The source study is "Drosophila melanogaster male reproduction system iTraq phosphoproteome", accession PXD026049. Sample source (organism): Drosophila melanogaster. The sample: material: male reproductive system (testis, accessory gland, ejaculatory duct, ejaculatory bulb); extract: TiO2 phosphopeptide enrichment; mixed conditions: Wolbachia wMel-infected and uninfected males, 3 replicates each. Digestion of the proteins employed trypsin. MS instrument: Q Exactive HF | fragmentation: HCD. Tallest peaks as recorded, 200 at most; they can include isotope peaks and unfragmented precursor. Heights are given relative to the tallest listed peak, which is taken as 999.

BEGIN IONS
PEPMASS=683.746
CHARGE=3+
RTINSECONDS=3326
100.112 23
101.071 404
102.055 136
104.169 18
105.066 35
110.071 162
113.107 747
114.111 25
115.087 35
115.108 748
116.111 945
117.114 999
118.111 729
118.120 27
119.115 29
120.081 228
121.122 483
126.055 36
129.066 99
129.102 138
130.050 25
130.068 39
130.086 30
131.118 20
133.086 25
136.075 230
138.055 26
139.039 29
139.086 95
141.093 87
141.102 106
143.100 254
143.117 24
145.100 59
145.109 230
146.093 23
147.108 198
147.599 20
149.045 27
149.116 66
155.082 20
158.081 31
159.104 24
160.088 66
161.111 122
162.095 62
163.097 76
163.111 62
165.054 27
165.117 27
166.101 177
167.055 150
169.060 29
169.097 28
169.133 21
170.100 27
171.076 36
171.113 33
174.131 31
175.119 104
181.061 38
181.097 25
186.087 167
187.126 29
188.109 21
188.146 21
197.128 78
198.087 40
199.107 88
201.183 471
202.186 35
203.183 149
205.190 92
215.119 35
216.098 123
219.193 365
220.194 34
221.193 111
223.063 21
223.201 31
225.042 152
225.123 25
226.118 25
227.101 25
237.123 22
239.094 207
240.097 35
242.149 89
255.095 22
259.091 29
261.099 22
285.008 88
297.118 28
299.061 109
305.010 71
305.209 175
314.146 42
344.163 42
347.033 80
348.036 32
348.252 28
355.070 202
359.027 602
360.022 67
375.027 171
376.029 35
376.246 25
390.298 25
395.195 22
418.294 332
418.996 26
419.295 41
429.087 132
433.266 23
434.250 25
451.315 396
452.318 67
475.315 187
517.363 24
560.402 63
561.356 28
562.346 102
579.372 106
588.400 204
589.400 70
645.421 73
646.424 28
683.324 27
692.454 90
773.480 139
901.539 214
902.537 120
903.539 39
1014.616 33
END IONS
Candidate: [iTRAQ8plex]-LGLGQQIQSQLQK[iTRAQ8plex]
Assignment confidence: near certain, 99%
PTMs: an iTRAQ 8-plex tag on the N-terminus and an iTRAQ 8-plex tag on K13 | Formula: C76[13C]14H157N25[15N]2O26 | Calculated monoisotopic mass: 2048.2203 Da | Intensity explained: 48% | Source protein: Accessory gland protein Acp36DE (Acp36DE, Q9V3R1) | Species: Drosophila melanogaster | Precursor neutral mass: 2048.216 Da | Order taken from the database: Q8-Q10
Annotated peaks: 101.071 = imm. Q | 113.107 = reporter ion | 114.111 = reporter ion | 115.108 = reporter ion | 116.111 = reporter ion | 117.114 = reporter ion | 118.111 = reporter ion | 118.120 = reporter ion | 119.115 = reporter ion | 121.122 = reporter ion | 305.209 = tag ion | 390.298 = a1 | 418.294 = b1 | 419.295 = b1 13C | 451.315 = y1 | 452.318 = y1 13C | 475.315 = b2 | 560.402 = a3 | 562.346 = y2-NH3 | 579.372 = y2 | 588.400 = b3 | 589.400 = b3 13C | 645.421 = b4 | 646.424 = b4 13C | 692.454 = y3 | 773.480 = b5 | 901.539 = b6 | 902.537 = b6 13C | 903.539 = b6 13C2 | 1014.616 = b7